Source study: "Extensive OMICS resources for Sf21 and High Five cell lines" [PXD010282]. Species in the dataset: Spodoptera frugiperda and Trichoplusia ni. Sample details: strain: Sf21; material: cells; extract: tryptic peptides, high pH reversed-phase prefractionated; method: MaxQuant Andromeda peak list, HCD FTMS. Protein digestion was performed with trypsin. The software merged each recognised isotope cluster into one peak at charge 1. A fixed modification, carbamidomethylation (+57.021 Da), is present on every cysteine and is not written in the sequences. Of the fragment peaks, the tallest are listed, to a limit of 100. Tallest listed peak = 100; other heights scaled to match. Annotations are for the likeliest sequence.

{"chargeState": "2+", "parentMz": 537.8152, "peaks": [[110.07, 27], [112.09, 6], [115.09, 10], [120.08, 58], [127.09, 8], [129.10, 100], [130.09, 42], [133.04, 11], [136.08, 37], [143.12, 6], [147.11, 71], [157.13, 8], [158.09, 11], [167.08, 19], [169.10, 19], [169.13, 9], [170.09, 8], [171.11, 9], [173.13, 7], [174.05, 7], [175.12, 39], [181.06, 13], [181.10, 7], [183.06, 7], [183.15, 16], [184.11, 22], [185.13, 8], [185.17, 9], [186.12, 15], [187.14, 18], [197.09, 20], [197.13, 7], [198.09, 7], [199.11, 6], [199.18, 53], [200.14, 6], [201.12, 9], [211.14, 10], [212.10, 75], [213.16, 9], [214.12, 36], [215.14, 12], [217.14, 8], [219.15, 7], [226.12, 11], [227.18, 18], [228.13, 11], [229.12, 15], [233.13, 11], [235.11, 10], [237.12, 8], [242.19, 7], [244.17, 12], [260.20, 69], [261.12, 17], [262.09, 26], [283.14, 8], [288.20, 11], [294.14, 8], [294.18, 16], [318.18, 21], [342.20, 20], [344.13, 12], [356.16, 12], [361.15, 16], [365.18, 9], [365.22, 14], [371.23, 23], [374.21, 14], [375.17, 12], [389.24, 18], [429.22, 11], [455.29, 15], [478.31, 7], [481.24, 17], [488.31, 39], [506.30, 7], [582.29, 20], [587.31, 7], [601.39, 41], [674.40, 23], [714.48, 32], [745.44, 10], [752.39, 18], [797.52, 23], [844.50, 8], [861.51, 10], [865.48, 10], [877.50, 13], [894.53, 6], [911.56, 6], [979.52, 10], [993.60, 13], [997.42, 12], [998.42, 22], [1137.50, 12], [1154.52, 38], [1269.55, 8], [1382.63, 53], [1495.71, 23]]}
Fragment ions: y1 (147.11), y2 (260.20), y3 (389.24), y4 (488.31), y5 (601.39), y6 (714.48), y7 (861.51), b2 (214.12), b3 (361.15), y1-H2O (129.10), y1-NH3 (130.09), y2-H2O (242.19), y3-H2O (371.23), y7-CH4SO (797.52), y8-CH4SO (911.56), b2-NH3 (197.09), b3-NH3 (344.13), a2 (186.12), int IVE (342.20), int M(+15.99)LI (374.21), int NM(+15.99)L (375.17), int LIVE (455.29)
Peptide call: VNM(+15.99)LIVELK (high, 99%)
PTMs: oxidation on M3
Share of listed intensity explained: 35%
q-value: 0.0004
Neutral mass: 1073.616 Da
Stretches of unproven order: V1-N2